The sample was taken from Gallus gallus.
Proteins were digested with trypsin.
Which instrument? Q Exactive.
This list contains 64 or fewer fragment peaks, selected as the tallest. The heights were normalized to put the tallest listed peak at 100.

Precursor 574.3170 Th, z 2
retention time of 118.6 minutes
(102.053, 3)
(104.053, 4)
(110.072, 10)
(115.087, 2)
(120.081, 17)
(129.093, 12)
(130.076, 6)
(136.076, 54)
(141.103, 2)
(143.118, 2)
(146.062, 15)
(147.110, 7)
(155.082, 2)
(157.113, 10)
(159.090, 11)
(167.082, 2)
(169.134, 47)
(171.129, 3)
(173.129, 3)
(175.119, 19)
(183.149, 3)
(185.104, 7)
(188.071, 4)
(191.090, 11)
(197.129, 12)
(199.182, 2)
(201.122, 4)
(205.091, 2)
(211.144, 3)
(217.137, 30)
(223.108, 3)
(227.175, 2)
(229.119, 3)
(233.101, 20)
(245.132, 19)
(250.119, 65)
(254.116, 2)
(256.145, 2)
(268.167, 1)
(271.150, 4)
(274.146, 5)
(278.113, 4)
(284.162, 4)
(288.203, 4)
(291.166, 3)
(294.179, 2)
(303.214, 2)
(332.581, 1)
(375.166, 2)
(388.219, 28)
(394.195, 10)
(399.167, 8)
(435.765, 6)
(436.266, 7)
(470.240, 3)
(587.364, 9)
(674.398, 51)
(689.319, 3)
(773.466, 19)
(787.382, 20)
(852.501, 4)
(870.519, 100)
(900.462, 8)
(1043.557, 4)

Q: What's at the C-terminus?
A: Arginine [R].

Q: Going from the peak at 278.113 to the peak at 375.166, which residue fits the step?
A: gap=97.053; residue=proline (P); residue mass=97.053

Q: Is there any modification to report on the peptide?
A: Nope.

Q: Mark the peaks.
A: y1 175.119, y2 288.203, y4 587.364, y5 674.398, y6 773.466, y7 870.519, y7²⁺ 435.765, b2 278.113, b3 375.166, y7-H2O 852.501, a2 250.119, PV-CO internal 169.134, PV internal 197.129, LI-CO internal 199.182, LI internal 227.175, PVS internal 284.162, PVSW internal 470.240, immonium Y 136.076, immonium W 159.090, y7²⁺ 13C 436.266

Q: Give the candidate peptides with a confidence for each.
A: NYPVSWLIR (prob. 0.99)

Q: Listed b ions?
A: b2 and b3.